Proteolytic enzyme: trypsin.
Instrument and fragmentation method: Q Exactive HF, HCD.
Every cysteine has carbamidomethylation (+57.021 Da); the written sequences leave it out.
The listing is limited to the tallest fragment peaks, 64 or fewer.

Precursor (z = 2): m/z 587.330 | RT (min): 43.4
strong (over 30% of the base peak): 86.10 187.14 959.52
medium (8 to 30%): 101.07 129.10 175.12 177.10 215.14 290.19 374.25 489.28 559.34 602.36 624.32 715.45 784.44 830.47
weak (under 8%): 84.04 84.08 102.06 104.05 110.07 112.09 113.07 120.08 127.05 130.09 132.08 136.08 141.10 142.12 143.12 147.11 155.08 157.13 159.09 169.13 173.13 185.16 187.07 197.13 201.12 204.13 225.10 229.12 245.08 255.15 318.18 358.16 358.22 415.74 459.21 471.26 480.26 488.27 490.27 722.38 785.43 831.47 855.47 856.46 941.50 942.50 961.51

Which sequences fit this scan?
TIEDLLDKAR, 99%

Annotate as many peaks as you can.
84.04 Imm-E-H2O | 84.08 Imm-K-NH3 | 86.10 Imm-L/I | 102.06 Imm-E | 112.09 Imm-R-NH3 | 175.12 y1 | 187.14 a2 | 197.13 b2-H2O | 201.12 internal DL-CO | 215.14 b2 | 229.12 internal DL | 245.08 internal ED | 358.16 internal IED | 374.25 y3 | 415.74 y7(2+) | 459.21 b4 | 471.26 y8-H2O(2+) | 480.26 y8(2+) | 489.28 y4 | 602.36 y5 | 715.45 y6 | 830.47 y7 | 941.50 y8-H2O | 942.50 y8-NH3 | 959.52 y8

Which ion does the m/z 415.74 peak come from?
m/z 415.74 is identified as y7(2+), representing the last 7 residues (DLLDKAR), charge 2+.

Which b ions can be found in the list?
b2 and b4.

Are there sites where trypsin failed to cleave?
Cleavage was missed after K8, for a total of 1.